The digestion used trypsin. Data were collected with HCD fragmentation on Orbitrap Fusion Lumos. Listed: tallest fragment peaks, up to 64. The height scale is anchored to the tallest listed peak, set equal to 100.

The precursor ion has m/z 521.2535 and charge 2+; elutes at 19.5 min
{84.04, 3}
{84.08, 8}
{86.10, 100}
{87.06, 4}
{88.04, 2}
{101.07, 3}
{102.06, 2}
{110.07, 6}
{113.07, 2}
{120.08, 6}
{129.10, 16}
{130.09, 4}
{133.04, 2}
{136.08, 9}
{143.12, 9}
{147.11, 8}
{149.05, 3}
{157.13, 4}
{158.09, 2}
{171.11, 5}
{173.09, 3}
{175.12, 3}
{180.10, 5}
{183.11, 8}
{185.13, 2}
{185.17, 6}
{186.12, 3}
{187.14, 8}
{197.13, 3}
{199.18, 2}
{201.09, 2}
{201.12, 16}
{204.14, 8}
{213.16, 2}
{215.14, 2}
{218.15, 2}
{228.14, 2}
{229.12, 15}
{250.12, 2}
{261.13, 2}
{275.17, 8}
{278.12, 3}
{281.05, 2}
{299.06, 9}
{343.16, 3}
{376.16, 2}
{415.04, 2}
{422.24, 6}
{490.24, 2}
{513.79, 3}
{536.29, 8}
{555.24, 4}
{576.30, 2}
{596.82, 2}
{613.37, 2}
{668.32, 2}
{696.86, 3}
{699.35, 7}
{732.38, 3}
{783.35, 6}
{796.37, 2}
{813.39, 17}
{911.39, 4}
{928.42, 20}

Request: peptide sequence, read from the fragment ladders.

With a charge of 2+, the precursor at m/z 521.2535 amounts to 1040.492 Da as a neutral molecule.

Start at 19.018 (water plus a proton) and follow the y series from the C-terminus:
y1 147.11: +128.09 = K
y2 204.14: +57.03 = G
y3 275.17: +71.03 = A
y4 422.24: +147.07 = F
y5 536.29: +114.05 = N
y6 699.35: +163.06 = Y
y7 813.39: +114.04 = N
y8 928.42: +115.03 = D
From: last y ion; to: whole peptide (MH+); difference: 113.08 = L/I

b series, read from the N-terminus, beginning at a proton (1.007):
b2 229.12: +228.11 = possibly D + L/I, or E + V, or M + P (order not shown)
b3 343.16: +114.04 = N

For the matched peptide, IDNYNFAGK, the calculated mass is 1040.493 Da. The masses do not tell L from I, so that choice is not read from the ladders.

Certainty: 0.99
Interpreted peaks:
m/z 86.10: imm(L/I)
m/z 928.42: y8
m/z 813.39: y7
m/z 201.12: a2
m/z 129.10: y1-H2O
m/z 229.12: b2
m/z 136.08: imm(Y)
m/z 204.14: y2
m/z 536.29: y5
m/z 147.11: y1
m/z 275.17: y3
m/z 84.08: imm(K-NH3)
m/z 699.35: y6
m/z 120.08: imm(F)
m/z 422.24: y4
m/z 87.06: imm(N)
m/z 130.09: y1-NH3
m/z 911.39: y8-NH3
m/z 186.12: y2-H2O
m/z 343.16: b3
m/z 278.12: int NY
m/z 88.04: imm(D)
m/z 796.37: y7-NH3
m/z 250.12: int NY-CO